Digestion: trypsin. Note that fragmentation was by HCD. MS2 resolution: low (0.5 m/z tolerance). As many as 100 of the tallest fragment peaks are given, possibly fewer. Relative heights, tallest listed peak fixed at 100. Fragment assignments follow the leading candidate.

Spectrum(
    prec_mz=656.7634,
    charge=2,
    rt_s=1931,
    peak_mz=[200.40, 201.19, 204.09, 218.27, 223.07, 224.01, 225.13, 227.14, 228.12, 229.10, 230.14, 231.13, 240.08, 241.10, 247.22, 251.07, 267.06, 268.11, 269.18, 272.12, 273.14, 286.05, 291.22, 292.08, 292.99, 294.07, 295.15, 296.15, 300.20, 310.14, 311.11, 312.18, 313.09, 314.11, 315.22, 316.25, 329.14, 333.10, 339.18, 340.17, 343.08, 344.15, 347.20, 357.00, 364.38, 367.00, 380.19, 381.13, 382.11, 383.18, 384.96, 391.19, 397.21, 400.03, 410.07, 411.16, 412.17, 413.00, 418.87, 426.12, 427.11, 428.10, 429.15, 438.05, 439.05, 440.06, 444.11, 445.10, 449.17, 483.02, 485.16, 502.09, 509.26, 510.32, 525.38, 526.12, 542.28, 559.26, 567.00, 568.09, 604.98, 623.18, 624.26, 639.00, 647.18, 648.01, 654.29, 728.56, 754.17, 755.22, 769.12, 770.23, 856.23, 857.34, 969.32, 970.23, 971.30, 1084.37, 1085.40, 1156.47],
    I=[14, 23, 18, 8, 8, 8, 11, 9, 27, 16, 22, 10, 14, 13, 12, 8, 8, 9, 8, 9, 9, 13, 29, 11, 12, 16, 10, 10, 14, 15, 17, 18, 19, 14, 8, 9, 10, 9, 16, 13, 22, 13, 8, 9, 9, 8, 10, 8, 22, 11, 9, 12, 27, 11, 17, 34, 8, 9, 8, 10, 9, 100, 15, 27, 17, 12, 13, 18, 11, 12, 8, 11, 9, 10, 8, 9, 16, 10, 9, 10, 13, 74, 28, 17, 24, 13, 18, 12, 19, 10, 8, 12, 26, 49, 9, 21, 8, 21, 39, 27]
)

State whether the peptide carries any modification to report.
Yes. To report: cyclisation to pyroglutamate on the N-terminus.

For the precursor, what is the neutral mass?
The expression (m/z − 1.00728) × 2 evaluates to 1311.512 Da.

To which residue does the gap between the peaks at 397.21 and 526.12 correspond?
A difference of 128.91 is observed; it matches glutamate (E), residue mass 129.04.

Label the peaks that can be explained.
{"b3-NH3": 296.15, "y2": 310.14, "b3": 313.09, "y3-NH3": 380.19, "y3": 397.21, "b4-H2O": 410.07, "b4-NH3": 411.16, "b4-NH3 isotope": 412.17, "b4": 428.10, "b4 isotope": 429.15, "y4": 526.12, "y5": 623.18, "y5 isotope": 624.26, "b7-NH3": 770.23}

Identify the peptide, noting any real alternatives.
#1 (-17.03)-QSNDMMPESYK | 99%

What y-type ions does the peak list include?
y2, y3, y4 and y5.

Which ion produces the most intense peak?
The annotation at m/z 428.10 is b4, which stands for the first 4 residues (QSND), charge 1+.